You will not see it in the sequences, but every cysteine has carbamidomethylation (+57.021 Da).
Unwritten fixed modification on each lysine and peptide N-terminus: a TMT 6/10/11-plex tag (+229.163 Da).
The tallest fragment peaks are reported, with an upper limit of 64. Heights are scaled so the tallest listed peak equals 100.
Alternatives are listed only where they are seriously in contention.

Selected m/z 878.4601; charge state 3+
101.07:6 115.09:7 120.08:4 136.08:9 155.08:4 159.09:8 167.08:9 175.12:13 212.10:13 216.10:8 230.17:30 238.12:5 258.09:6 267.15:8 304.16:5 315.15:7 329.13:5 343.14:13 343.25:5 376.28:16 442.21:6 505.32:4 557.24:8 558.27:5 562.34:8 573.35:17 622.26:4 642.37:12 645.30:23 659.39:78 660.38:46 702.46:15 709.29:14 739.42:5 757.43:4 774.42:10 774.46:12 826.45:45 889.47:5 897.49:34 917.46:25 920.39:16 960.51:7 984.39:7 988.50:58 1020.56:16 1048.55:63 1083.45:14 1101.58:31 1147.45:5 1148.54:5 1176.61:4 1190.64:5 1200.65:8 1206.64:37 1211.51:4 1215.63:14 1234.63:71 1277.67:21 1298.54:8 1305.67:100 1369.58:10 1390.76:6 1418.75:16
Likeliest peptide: KDCGEWAIPGGMVDPGEK 0.99
Formula: C107[13C]12H188N25[15N]3O34S2; Calculated monoisotopic mass: 2632.3598 Da; Error: -0.5 ppm; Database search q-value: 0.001; Source protein: ADP-ribose pyrophosphatase, mitochondrial (NUDT9, Q9BW91); Residues the ladder does not order: K1-D2, C3-E5, P9-V13
Annotated peaks: [(1305.67, "b7+"), (659.39, "y4+"), (1234.63, "b6+"), (1048.55, "b5+"), (1206.64, "a6+"), (230.17, "intact tag"), (1277.67, "a7+"), (1418.75, "b8+"), (376.28, "y1+"), (1020.56, "a5+"), (702.46, "b2+"), (1215.63, "y10+"), (212.10, "internal PGG"), (343.14, "internal PGGM"), (642.37, "y4-NH3+"), (774.42, "y5+"), (159.09, "imm W"), (557.24, "internal PGGMVD"), (562.34, "y3+"), (1390.76, "a8+"), (442.21, "internal PGGMV"), (505.32, "y2+")]

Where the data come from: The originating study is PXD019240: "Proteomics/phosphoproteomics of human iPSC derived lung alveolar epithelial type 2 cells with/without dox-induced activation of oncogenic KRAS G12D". Derived from Homo sapiens. Protein digestion was performed with trypsin. Analysis was carried out on Q Exactive HF-X. Fragment peaks have been charge-reduced to 1+ wherever their charge could be determined.